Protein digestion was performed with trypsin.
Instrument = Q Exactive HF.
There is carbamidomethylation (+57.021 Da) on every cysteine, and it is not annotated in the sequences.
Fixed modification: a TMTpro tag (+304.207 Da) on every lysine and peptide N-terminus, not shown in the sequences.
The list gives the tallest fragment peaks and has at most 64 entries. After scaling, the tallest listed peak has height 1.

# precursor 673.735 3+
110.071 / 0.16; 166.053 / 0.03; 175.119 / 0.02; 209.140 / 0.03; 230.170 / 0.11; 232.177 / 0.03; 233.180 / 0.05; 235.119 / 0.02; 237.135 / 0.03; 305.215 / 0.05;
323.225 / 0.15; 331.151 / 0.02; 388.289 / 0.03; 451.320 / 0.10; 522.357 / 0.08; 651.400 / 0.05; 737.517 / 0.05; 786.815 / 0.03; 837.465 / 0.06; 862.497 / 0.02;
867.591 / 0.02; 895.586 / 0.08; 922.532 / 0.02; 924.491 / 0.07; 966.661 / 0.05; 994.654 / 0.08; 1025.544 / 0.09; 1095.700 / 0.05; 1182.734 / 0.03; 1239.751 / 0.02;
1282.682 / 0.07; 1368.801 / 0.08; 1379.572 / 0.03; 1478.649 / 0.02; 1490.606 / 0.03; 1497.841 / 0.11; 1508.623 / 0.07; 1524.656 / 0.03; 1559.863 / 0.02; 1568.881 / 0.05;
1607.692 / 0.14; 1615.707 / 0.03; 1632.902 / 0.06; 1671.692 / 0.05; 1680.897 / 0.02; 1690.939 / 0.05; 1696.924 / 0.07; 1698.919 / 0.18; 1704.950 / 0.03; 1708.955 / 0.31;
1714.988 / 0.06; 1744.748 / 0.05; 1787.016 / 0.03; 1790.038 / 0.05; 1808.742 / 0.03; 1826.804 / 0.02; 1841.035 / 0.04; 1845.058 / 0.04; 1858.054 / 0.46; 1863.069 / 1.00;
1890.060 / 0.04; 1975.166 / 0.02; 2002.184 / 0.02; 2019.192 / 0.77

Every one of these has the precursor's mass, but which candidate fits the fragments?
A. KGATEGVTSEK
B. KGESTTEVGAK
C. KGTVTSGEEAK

C, peptide KGTVTSGEEAK. Compare the matched b and y ions: 4 for A, 6 for B and 16 for C.

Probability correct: 99%
Fragment ions:
  305.22 cleaved tag
  451.32 y1
  522.36 y2
  651.40 y3
  737.52 b1
  837.47 y5
  867.59 a3
  895.59 b3
  924.49 y6
  966.66 a4
  994.65 b4
  1025.54 y7
  1095.70 b5
  1182.73 b6
  1239.75 b7
  1282.68 y10
  1368.80 b8
  1497.84 b9
  1568.88 b10
  2019.19 parent